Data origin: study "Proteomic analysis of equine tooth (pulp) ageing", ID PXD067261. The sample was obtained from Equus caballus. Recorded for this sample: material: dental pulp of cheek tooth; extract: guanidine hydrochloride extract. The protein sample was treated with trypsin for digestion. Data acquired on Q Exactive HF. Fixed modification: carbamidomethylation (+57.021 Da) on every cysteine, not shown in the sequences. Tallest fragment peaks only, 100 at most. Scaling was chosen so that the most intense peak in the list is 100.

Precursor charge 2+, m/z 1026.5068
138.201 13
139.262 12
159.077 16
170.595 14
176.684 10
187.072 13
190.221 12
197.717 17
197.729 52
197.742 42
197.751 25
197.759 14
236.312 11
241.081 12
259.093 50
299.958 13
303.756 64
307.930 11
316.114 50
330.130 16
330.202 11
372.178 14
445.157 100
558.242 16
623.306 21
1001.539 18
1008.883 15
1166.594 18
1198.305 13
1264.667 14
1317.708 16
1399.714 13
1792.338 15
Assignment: DAEEIISQTIDTITDM[Oxidation]IK [0.90]
Monoisotopic mass: 2050.9980 Da
Source protein: Collagen alpha-1(VI) chain (COL6A1, A0A3Q2KM06)
Protein's organism: Equus caballus
Measured neutral mass: 2050.999 Da
Order taken from the database: D1-A2, I6-Q8, T9-I13, T14-K18
Peak annotations:
| m/z | ion |
|---|---|
| 159.077 | a2 |
| 187.072 | b2 |
| 316.114 | b3 |
| 330.130 | internal-AEE |
| 372.178 | internal-EEI |
| 445.157 | b4 |
| 558.242 | b5 |
| 623.306 | y5 |
| 1166.594 | y10 |